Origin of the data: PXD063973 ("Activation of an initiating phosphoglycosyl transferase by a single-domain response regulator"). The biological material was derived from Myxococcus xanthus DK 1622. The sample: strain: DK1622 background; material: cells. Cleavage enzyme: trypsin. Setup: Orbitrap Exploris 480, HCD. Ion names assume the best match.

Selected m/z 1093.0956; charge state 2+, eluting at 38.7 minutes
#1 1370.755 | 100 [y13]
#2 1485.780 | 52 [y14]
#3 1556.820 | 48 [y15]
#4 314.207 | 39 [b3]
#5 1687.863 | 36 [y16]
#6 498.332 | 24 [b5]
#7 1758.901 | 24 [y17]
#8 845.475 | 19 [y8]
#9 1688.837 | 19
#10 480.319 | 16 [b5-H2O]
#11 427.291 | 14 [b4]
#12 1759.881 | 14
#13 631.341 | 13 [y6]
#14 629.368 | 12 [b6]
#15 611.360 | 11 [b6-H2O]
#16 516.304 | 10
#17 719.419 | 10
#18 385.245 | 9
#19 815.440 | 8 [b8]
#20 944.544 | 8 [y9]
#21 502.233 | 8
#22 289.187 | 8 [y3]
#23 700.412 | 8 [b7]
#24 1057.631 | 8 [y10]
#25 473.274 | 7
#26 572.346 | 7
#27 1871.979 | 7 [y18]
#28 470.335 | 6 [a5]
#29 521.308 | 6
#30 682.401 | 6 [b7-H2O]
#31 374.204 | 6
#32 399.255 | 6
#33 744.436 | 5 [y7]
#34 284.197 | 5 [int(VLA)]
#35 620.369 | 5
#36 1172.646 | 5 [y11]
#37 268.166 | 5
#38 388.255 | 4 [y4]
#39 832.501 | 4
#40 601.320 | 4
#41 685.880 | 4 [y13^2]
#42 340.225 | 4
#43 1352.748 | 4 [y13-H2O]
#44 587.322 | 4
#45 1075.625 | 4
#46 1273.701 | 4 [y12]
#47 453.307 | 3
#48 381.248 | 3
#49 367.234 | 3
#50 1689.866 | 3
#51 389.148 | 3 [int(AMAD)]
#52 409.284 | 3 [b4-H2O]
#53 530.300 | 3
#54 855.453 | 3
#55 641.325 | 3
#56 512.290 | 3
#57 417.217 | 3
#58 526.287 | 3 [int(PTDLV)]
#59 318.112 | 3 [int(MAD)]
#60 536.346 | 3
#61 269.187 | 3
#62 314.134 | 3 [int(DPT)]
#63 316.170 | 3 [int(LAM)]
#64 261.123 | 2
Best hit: TLVLAMADPTDLVTLDQVAAK [99%]
Formula: C96H165N23O32S; Calculated mass: 2184.1712 Da; Explained intensity: 75%; Bond coverage: 15 of 20; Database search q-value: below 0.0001; Protein match: General secretory system II protein E, N-terminal domain protein (MXAN_1090, Q1DDC3); Organism: Myxococcus xanthus; Neutral mass: 2184.177 Da